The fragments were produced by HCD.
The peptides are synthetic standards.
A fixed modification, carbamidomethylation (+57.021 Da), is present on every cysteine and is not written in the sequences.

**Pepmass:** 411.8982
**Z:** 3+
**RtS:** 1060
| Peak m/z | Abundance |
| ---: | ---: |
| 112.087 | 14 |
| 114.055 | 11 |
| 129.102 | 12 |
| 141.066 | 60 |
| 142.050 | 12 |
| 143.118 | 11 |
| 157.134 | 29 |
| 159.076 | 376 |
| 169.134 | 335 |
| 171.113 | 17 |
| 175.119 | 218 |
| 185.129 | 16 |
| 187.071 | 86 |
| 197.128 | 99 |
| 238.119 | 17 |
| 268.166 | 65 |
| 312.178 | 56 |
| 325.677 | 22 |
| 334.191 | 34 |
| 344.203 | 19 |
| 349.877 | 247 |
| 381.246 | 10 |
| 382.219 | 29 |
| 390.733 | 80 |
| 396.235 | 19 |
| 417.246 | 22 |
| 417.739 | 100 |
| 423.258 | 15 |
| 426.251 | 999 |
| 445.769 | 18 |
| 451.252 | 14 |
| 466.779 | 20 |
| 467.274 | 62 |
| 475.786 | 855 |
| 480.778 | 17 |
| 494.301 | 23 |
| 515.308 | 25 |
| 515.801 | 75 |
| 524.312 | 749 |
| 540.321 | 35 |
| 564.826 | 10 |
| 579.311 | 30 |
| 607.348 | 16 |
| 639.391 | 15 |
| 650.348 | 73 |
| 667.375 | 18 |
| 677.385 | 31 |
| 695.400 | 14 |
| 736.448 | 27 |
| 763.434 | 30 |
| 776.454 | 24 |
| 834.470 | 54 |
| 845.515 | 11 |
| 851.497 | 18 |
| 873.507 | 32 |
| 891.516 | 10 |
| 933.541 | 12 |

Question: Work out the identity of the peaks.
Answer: y1 +R = 175.119, y2 +H = 312.178, y5 +AQR = 667.375, y5^2 = 334.191, y6^2 +L = 390.733, y7 +A = 851.497, y7^2 = 426.251, y8^2 +V = 475.786, y9^2 +P = 524.312, y9^3 = 349.877, b2 +DA = 187.071, y3-17 = 451.252, y4-17 = 579.311, y5-17 = 650.348, y5-17^2 = 325.677, y6-17 = 763.434, y6-17^2 = 382.219, y7-17 = 834.470, y7-17^2 = 417.739, y8-17 = 933.541, y8-17^2 = 467.274, y9-17^2 = 515.801, a2 = 159.076, int(VA-28) = 143.118, int(AL-28) = 157.134, int(PV-28) = 169.134, int(VA) = 171.113, int(AL) = 185.129, int(PV) = 197.128, int(APV) = 268.166, immonium R-17 = 112.087

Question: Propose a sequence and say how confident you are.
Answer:
- DAPVALAQRHR: almost certain